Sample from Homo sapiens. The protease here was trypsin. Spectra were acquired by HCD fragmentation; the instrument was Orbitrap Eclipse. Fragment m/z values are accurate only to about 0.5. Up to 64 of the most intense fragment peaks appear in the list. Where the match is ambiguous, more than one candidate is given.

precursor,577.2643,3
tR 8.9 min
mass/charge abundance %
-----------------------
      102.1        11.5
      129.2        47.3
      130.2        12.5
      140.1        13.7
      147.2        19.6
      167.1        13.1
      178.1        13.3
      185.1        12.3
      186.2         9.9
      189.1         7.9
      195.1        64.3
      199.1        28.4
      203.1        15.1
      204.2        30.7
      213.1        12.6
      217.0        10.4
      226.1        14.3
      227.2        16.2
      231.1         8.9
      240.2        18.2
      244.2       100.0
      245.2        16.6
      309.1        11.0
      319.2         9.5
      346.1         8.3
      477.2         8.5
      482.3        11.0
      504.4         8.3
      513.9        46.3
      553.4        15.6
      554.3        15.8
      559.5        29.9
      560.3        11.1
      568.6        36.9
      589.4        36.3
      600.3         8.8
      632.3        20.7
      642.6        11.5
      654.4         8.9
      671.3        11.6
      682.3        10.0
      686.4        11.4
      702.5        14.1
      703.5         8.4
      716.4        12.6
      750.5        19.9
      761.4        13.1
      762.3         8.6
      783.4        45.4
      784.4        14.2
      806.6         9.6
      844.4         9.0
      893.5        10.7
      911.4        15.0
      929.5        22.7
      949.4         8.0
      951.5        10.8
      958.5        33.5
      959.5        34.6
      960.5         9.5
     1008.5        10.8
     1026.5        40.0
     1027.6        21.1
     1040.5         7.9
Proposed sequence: ETSEEKPPAEGSEDPK
Match probability: 99%
Elemental formula: C71H112N18O32
Theoretical neutral mass: 1728.7690 Da
Precursor error: +1.2 ppm
Share of listed intensity explained: 41%
Bonds covered: 8 of 15
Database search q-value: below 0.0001
From protein: Testis-expressed protein 2 (TEX2, Q8IWB9)
Precursor neutral mass: 1728.771 Da
Residues the ladder does not order: E1-T2, S3-E4, E5-K6, P8-A9, G11-D14
Assigned peaks: 147.2 -> y1, 244.2 -> y2, 632.3 -> y6, 761.4 -> y7, 929.5 -> y9, 1026.5 -> y10, 513.9 -> y10²⁺, 642.6 -> y12²⁺, 750.5 -> y14²⁺, 231.1 -> b2, 129.2 -> y1-H2O, 227.2 -> y2-NH3, 213.1 -> b2-H2O, 951.5 -> b9-H2O, 102.1 -> a1, 203.1 -> a2, 686.4 -> b13²⁺ or b6-H2O, 783.4 -> b7-H2O or b15-H2O²⁺, 1027.6 -> y10 13C